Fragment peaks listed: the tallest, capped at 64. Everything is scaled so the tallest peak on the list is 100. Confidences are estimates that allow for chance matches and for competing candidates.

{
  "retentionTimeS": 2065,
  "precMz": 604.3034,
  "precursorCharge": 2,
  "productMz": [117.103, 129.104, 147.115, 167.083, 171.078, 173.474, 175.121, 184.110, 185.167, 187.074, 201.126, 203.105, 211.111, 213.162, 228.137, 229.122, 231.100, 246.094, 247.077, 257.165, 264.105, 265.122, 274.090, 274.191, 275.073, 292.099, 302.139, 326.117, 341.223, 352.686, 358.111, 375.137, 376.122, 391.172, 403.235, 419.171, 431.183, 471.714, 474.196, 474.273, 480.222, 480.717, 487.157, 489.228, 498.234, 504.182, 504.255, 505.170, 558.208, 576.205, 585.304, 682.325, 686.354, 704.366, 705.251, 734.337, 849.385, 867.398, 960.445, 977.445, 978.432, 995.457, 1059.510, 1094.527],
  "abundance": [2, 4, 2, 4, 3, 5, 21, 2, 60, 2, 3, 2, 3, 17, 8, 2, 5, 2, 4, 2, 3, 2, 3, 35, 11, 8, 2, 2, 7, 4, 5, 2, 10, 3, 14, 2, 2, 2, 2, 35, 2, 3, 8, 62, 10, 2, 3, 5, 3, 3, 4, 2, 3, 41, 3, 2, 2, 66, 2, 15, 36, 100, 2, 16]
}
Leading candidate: IVQM(+31.99)TEAEVR - 0.90
Mods: dioxidation on M4
Elemental formula: C49H86N14O19S
Theoretical neutral mass: 1206.5914 Da
Mass error: +0.7 ppm
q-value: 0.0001
Species: Sus scrofa
Annotation: 175.121 y1+ | 274.191 y2+ | 403.235 y3+ | 474.273 y4+ | 704.366 y6+ | 352.686 y6++ | 867.398 y7+ | 995.457 y8+ | 498.234 y8++ | 1094.527 y9+ | 213.162 b2+ | 341.223 b3+ | 504.255 b4+ | 257.165 y2-NH3+ | 585.304 y5-H2O+ | 686.354 y6-H2O+ | 849.385 y7-H2O+ | 977.445 y8-H2O+ | 978.432 y8-NH3+ | 489.228 y8-H2O++ | 185.167 a2+ | 201.126 int(EV-CO) | 203.105 int(TE-CO) | 211.111 int(EV-H2O) | 228.137 int(VQ) | 229.122 int(EV) | 231.100 int(TE) | 264.105 int(QM(+31.99)-CO) | 292.099 int(QM(+31.99)) | 302.139 int(TEA) | 391.172 int(VQM(+31.99)) | 431.183 int(TEAE)

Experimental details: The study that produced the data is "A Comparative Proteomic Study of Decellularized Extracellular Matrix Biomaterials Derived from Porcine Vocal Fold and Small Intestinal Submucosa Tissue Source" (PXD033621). Derived from Sus scrofa. Sample details: material: small intestinal submucosa; treatment: decellularized (commercial). The digestion used trypsin. MS instrument: Orbitrap Fusion.